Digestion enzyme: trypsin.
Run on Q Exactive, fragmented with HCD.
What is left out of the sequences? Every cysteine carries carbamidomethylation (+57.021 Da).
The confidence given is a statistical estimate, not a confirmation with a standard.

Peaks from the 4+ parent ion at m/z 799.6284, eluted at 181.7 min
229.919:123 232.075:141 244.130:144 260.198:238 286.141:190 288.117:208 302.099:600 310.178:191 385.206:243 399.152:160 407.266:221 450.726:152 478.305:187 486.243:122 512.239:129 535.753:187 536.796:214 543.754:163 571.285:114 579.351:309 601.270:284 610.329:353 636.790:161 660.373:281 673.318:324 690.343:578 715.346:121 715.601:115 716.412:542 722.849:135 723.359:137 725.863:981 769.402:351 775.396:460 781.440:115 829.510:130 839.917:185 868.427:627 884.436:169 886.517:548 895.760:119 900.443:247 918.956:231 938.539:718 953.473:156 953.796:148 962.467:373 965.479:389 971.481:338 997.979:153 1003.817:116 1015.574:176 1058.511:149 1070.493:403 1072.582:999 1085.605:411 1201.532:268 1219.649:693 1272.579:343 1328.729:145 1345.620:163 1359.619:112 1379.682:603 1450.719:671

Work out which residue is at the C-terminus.
Lysine, symbol K.

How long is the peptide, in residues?
29 residues in total.

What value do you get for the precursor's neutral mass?
3194.484 Da, from (m/z − 1.00728) × 4.

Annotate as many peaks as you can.
internal AC = 232.075, y2 = 260.198, internal GEV = 286.141, internal TGE = 288.117, b3 = 302.099, b4 = 399.152, y3 = 407.266, y4 = 478.305, b5 = 512.239, b9^2 = 535.753, y10^2 = 536.796, y5 = 579.351, b10^2 = 601.270, y11^2 = 610.329, b11^2 = 636.790, y12^2 = 690.343, y6 = 716.412, y13^2 = 725.863, internal PILRCE = 769.402, y14^2 = 775.396, y15^2 = 839.917, y16^2 = 868.427, y8 = 886.517, y17^2 = 918.956, y18-H2O^2 = 953.473, y18^2 = 962.467, y26^3 = 965.479, y19^2 = 997.979, y27^3 = 1003.817, b9 = 1070.493, y10 = 1072.582, b10 = 1201.532, y11 = 1219.649, b11 = 1272.579, b12 = 1359.619, y12 = 1379.682, y13 = 1450.719

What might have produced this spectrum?
DADPILRCEMASTGEVACFGEGIHTAFLK, very high
Probable co-eluting peptide: GLVDKFPLFTAVYK, 2+, precursor 799.45. Ions: y2 = 310.178, b6 = 660.373, y8 = 938.539, y9 = 1085.605, y11 = 1328.729